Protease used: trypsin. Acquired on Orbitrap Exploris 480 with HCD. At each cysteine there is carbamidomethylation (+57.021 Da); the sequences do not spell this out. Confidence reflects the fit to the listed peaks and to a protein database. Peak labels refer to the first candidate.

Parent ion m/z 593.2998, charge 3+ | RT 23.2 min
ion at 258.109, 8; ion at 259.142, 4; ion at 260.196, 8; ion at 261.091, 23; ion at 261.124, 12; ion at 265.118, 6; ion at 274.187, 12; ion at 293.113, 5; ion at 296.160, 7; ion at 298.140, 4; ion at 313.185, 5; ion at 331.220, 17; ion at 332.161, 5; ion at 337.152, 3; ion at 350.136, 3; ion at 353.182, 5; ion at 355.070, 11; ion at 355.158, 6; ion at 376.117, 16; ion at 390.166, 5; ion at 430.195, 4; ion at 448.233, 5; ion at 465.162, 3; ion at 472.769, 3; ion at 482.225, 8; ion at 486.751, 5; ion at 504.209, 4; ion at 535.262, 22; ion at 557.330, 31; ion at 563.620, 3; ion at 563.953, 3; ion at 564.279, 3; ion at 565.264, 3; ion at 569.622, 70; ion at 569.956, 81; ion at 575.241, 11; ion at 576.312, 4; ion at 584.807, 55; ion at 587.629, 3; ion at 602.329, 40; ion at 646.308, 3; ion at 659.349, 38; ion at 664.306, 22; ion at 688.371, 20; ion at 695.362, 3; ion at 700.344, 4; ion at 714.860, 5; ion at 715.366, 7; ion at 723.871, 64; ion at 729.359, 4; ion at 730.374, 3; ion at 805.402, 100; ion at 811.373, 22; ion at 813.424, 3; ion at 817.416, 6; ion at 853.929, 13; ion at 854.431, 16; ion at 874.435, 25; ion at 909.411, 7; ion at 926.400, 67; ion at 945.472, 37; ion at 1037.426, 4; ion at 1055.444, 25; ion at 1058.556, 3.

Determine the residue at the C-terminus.
Arginine, i.e. R.

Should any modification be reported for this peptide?
No, none.

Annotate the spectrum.
331.220 → y2
259.142 → y4(2+)
602.329 → y10(2+)
659.349 → y11(2+)
723.871 → y12(2+)
805.402 → y13(2+)
853.929 → y14(2+)
569.622 → y14(3+)
332.161 → b3
575.241 → b5
700.344 → y6-NH3
813.424 → y7-NH3
714.860 → y12-H2O(2+)
587.629 → parent-NH3(3+)
390.166 → int(PYE)
504.209 → int(PYEN)
569.956 → y14(3+)+i
715.366 → y12-H2O(2+)+i
854.431 → y14(2+)+i

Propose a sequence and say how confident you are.
- APYENPYLLAEADRR (0.99)
Probably co-isolated: MEDFESSWR, charge 2, m/z 593.74; its peaks: b2 261.091, b3 376.117, y3 448.233, y4 535.262, y5 664.306, y6 811.373, y7 926.400, y8 1055.444